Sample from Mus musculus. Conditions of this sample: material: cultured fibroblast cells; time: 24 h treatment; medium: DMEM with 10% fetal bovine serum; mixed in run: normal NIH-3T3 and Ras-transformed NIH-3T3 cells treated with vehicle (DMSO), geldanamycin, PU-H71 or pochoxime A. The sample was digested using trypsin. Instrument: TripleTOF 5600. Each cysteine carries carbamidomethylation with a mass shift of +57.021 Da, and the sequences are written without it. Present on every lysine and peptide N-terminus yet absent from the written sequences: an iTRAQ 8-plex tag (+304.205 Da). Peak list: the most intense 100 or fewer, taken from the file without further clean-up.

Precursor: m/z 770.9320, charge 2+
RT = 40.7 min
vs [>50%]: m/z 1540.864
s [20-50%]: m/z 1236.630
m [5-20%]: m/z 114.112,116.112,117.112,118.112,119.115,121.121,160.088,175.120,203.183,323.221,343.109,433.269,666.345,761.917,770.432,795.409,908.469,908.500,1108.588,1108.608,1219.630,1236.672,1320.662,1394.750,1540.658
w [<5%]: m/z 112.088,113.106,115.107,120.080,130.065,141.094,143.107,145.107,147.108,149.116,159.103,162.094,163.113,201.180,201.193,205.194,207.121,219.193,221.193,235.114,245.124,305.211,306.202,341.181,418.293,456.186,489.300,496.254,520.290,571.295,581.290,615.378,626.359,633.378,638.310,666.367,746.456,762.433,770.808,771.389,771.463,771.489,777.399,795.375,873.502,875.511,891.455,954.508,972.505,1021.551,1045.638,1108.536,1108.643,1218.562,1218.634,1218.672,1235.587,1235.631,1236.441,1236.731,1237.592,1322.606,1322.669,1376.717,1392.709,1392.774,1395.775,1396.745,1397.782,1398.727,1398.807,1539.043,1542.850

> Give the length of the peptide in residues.
The peptide is 11 residues long.

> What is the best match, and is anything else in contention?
{"QSILEGLSFSR": "99%"}

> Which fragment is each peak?
175.120 = y1, 496.254 = y4, 666.367 = y6, 795.409 = y7, 908.469 = y8, 1021.551 = y9, 1108.608 = y10, 433.269 = b1, 633.378 = b3, 875.511 = b5, 1045.638 = b7, 245.124 = y2-NH3, 777.399 = y7-H2O, 891.455 = y8-NH3, 615.378 = b3-H2O, 761.917 = p-H2O^2+, 762.433 = p-NH3^2+, 1540.864 = p, 112.088 = R-NH3 immonium, 305.211 = tag ion, 113.106 = tag reporter, 114.112 = tag reporter, 115.107 = tag reporter, 116.112 = tag reporter, 117.112 = tag reporter, 118.112 = tag reporter, 119.115 = tag reporter, 121.121 = tag reporter

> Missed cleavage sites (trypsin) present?
It has none.

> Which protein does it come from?
Constitutive coactivator of PPAR-gamma-like protein 1 (FAM120A, Q6A0A9), residues 838 to 848.